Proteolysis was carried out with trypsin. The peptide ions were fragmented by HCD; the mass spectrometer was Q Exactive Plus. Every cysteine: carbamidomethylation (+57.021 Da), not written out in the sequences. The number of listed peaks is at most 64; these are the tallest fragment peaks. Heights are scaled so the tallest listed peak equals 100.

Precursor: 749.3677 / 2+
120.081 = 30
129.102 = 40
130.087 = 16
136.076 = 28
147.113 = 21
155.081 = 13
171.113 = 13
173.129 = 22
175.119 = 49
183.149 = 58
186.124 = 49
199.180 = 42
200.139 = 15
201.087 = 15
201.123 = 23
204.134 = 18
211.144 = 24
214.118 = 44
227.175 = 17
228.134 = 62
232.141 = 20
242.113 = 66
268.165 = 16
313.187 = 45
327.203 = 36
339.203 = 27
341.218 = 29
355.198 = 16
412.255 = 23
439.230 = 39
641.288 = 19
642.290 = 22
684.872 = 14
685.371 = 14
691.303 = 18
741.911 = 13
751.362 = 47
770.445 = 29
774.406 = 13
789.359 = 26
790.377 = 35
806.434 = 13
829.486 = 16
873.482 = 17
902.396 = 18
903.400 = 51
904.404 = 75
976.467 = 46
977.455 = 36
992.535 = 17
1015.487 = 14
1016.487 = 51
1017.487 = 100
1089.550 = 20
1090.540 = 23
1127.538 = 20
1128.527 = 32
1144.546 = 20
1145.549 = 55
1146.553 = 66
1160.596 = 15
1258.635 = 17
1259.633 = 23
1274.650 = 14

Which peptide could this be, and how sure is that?
SGPLQLNFSDTYR
Chance of being right: 99%
Alternative assignments: none close

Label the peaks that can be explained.
175.119 [y1]; 439.230 [y3]; 641.288 [y5]; 902.396 [y7]; 1015.487 [y8]; 242.113 [b3]; 355.198 [b4]; 214.118 [a3]; 327.203 [a4]; 120.081 [Imm-F]; 136.076 [Imm-Y]

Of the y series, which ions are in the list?
y1, y3, y5, y7 and y8.

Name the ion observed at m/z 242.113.
The m/z 242.113 peak is b3, meaning the first 3 residues (SGP), charge 1+.

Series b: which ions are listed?
b3 and b4.

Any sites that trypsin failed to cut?
Count: 0.